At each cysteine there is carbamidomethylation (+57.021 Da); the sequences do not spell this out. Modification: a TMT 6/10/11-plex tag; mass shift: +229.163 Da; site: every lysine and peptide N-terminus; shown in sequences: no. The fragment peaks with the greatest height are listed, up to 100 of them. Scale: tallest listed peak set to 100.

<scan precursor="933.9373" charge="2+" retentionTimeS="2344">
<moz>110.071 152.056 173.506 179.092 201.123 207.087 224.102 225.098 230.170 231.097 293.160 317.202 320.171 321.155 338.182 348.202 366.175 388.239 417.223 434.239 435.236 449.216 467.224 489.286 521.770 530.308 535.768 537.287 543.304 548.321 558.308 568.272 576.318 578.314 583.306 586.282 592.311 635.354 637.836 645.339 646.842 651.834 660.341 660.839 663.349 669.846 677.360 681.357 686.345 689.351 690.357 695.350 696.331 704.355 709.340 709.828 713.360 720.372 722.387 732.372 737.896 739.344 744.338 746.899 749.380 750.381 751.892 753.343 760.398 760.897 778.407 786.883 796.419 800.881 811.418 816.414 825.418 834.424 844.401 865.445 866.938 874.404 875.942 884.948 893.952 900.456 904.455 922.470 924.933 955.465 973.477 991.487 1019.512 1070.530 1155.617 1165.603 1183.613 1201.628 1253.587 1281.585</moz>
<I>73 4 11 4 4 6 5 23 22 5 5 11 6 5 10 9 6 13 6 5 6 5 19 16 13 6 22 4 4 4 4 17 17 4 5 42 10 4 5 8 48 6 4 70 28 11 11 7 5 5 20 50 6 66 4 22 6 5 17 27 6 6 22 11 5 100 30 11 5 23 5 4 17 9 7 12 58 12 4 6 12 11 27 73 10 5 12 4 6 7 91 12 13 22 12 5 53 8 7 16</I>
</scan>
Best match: SATSSSPGS[Phospho]PLHSLET, probability 50%; or SATSSSPGS[Phospho]PIHSLET, probability 50%
The I/L forms fit the peaks equally well.
Peak assignments under the best match: Imm-H at 110.07, internal-SL at 201.12, internal-HS-H2O at 207.09, internal-HS at 225.10, tag ion at 230.17, y2-H2O at 231.10, b1 at 317.20, internal-LHS-H2O at 320.17, internal-LHS at 338.18, internal-PLH at 348.20, b2 at 388.24, internal-PLHS at 435.24, internal-HSLE at 467.22, b3 at 489.29, a4 at 548.32, b4-H2O at 558.31, y5-H2O at 568.27, b4 at 576.32, y5 at 586.28, a5 at 635.35, b5-H2O at 645.34, b12-H3PO4^2 at 660.84, b5 at 663.35, internal-PLHSLE at 677.36, y6-H2O at 681.36, b13-H3PO4^2 at 704.36, b12^2 at 709.83, a6 at 722.39, b6-H2O at 732.37, b13-H2O^2 at 744.34, b6 at 750.38, b13^2 at 753.34, b14-H3PO4^2 at 760.90, y7-H2O at 778.41, y7 at 796.42, b14-H2O^2 at 800.88, b15-H3PO4^2 at 825.42, y8-H3PO4 at 865.45, b15^2 at 874.40, precursor-H3PO4^2 at 884.95, b8 at 904.46, y9-H3PO4 at 922.47, precursor-H2O^2 at 924.93, b9-H3PO4 at 973.48, y10-H3PO4 at 1019.51, b10-H3PO4 at 1070.53, b11-H3PO4 at 1183.61, a11 at 1253.59, b11 at 1281.59

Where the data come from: The sample was taken from Homo sapiens. Proteins were digested with trypsin. Instrument used: LTQ Orbitrap. Fragmentation used: HCD.